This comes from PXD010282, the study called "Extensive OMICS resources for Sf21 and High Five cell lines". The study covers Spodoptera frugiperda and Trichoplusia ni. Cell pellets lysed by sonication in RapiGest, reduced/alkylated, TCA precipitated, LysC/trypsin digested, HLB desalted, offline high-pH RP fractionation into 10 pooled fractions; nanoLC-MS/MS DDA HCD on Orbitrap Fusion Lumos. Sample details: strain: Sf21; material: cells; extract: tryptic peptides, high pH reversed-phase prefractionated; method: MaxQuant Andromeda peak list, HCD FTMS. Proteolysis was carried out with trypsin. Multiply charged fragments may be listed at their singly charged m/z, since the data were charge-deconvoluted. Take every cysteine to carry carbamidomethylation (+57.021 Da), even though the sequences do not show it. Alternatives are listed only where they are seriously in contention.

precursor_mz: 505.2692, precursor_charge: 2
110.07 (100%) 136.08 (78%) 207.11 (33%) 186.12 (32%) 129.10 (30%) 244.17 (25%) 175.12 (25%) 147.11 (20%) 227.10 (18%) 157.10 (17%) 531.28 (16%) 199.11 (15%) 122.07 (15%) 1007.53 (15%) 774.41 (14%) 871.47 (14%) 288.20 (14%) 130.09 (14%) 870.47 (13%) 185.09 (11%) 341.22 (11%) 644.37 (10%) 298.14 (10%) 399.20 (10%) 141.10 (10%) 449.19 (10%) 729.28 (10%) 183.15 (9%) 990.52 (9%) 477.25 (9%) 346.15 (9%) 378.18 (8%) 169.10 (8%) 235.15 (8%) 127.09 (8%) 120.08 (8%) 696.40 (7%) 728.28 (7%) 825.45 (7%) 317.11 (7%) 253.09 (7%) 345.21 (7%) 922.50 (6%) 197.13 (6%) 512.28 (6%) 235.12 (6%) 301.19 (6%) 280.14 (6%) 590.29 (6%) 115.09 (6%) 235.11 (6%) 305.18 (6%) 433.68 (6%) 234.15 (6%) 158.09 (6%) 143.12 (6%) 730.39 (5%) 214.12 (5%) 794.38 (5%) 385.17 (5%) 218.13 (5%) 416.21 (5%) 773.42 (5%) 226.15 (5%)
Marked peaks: y1 +K at 147.11; y3 +HD at 399.20; y4 +L at 512.28; y6 +AI at 696.40; y7 +E at 825.45; y8 +P at 922.50; b2 +SP at 185.09; b4 +EA at 385.17; y1-H2O at 129.10; y1-NH3 at 130.09; b7-H2O at 730.39; a2 at 157.10; int. PEA at 298.14; imm(H) at 110.07
Candidate: SPEAILHDK
How sure: 0.99
Formula: C44H72N12O15 | Bonds covered: 7 of 8 | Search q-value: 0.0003